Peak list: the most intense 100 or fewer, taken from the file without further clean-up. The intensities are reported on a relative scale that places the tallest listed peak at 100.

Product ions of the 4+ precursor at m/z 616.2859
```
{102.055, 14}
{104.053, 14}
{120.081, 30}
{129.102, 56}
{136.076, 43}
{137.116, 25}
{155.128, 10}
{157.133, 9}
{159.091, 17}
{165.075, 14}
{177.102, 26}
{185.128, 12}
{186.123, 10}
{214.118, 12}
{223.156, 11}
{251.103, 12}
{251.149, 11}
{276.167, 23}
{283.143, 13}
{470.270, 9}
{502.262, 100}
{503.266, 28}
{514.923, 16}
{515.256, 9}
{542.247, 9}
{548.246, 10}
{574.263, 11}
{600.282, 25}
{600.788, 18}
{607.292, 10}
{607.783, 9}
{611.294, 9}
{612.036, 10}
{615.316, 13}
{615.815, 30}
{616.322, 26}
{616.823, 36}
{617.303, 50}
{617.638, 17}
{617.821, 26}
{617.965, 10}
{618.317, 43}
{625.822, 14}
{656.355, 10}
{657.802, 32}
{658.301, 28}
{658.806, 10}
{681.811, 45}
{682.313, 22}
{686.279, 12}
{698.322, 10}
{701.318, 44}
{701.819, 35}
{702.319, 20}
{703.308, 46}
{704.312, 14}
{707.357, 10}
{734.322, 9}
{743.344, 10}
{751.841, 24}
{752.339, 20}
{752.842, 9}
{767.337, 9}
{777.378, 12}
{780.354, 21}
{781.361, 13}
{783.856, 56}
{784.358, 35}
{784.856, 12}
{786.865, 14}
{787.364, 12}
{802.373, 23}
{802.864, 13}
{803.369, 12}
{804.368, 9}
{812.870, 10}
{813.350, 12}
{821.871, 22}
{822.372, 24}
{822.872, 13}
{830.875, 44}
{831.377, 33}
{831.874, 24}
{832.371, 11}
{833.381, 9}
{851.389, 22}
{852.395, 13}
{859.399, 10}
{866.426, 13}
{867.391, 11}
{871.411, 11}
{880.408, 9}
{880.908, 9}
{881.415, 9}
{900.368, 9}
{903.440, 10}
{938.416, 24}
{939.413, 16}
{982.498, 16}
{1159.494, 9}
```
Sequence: MKENAEVGTTSN[+0.9840]GYKAYDPETR, probability 99%
Modified residues: deamidation on N12
Molecular formula: C103H160N28O40S
Theoretical neutral mass: 2461.1067 Da
Precursor mass error: +3.1 ppm
Bond coverage: 12 of 21
Protein: Desmocollin-2 (DSC2, Q02487)
Residues: 480-501
Neutral mass: 2461.114 Da
Residues whose order the peaks leave open: M1-A5, G13-K15, Y17-D18, P19-E20, T21-R22
Fragment matches: 102.055 -> imm(E) | 104.053 -> imm(M) | 136.076 -> imm(Y) | 276.167 -> y(2) | 502.262 -> y(4) | 503.266 -> y(4) M+1 | 574.263 -> b(5) | 600.282 -> y(10)++ | 600.788 -> y(10)++ M+1 | 657.802 -> y(11)++ | 658.301 -> y(11)++ M+1 | 658.806 -> y(11)++ M+2 | 686.279 -> b(6)-NH3 | 701.318 -> y(12)++ | 701.819 -> y(12)++ M+1 | 702.319 -> y(12)++ M+2 | 703.308 -> b(6) | 704.312 -> b(6) M+1 | 751.841 -> y(13)++ | 752.339 -> y(13)++ M+1 | 752.842 -> y(13)++ M+2 | 780.354 -> y(6) | 781.361 -> y(6) M+1 | 802.373 -> b(7) | 803.369 -> b(7) M+1 | 804.368 -> b(7) M+2 | 821.871 -> y(15)-H2O++ | 822.372 -> y(15)-H2O++ M+1 | 822.872 -> y(15)-H2O++ M+2 | 830.875 -> y(15)++ | 831.377 -> y(15)++ M+1 | 831.874 -> y(15)++ M+2 | 832.371 -> y(15)++ M+3 | 851.389 -> y(7) | 852.395 -> y(7) M+1 | 859.399 -> b(8) | 871.411 -> y(16)-H2O++ | 880.408 -> y(16)++ | 880.908 -> y(16)++ M+1 | 881.415 -> y(16)++ M+2

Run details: Taxonomy: Homo sapiens. The sample: material: FFPE prostate tissue; extract: whole cell protein extract; method: super-SILAC spike-in, SAX fractionation, Q Exactive. For digestion, trypsin was used. The data were collected using HCD fragmentation.